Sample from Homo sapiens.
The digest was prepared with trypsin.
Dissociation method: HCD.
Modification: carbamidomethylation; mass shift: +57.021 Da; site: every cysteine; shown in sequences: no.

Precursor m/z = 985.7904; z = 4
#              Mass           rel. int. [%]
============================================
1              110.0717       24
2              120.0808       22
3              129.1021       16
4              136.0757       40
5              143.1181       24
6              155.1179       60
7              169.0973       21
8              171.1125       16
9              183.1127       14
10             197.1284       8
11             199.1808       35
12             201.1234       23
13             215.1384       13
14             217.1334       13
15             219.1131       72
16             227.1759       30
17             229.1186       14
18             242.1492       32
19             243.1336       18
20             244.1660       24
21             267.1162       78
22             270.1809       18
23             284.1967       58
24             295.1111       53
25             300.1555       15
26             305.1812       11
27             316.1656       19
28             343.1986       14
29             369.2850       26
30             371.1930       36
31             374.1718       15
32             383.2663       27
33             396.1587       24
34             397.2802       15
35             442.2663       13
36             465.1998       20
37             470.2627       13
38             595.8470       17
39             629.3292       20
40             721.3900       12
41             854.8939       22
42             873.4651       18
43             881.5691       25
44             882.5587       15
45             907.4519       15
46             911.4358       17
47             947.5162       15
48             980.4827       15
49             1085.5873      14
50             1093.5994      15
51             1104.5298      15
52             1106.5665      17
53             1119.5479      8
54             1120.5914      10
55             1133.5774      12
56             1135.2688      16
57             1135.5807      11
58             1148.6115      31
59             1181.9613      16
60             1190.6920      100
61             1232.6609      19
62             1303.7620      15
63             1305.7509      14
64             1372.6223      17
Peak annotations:
244.1660	y2 +PK
881.5691	y8
1190.6920	y11 +PPD
595.8470	y11^2
1303.7620	y12 +L
1085.5873	y20^2
270.1809	b2 +[Carbamyl]-LL
129.1021	a1
110.0717	immonium H
Candidate sequences:
1) [Carbamyl]-LLGIVPEANDGHLATLLPMLHTESALPPDGRPTLLPK - 60%
2) another sequence or form - 40%
Neutral mass: 3939.132 Da